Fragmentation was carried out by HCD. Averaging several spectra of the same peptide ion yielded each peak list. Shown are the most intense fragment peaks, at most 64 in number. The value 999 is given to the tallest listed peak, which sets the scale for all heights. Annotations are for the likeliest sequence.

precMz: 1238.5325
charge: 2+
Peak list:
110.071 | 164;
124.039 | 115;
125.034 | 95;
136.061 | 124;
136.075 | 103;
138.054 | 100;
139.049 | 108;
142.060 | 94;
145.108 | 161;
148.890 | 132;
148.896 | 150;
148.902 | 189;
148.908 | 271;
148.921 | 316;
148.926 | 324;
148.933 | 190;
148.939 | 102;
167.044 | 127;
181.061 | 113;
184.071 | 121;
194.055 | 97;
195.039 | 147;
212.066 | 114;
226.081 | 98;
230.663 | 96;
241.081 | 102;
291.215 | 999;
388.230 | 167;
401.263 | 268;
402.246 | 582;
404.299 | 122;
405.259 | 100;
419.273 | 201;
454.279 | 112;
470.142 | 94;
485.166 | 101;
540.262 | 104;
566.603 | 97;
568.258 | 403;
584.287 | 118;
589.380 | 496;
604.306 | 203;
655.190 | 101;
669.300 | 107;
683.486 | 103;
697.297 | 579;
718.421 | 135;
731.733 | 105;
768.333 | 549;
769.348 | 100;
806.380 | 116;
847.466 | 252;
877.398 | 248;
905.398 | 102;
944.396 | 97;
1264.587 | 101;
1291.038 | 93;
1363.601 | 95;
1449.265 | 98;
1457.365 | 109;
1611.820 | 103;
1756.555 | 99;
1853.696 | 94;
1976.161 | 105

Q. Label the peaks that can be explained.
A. 291.22 (y1) | 402.25 (y2-NH3) | 697.30 (b4) | 768.33 (b5) | 589.38 (y4) | 568.26 (b3) | 401.26 (y2-H2O) | 847.47 (y6) | 877.40 (a6) | 419.27 (y2) | 110.07 (imm(H)) | 145.11 (whole tag) | 718.42 (y5) | 669.30 (a4) | 540.26 (a3) | 136.08 (imm(Y)) | 905.40 (b6) | 769.35 (b5 isotope) | 944.40 (b7-H2O)

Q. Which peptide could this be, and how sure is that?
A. (itraq4)-MYEEAHGGVS(ph)NDDEEGIQK(itraq4) [99%]

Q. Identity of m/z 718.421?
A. mz=718.421; ion=y5; description=the last 5 residues (EGIQK), charge 1+

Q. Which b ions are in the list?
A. b3, b4, b5 and b6.

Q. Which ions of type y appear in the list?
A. y1, y2, y4, y5 and y6.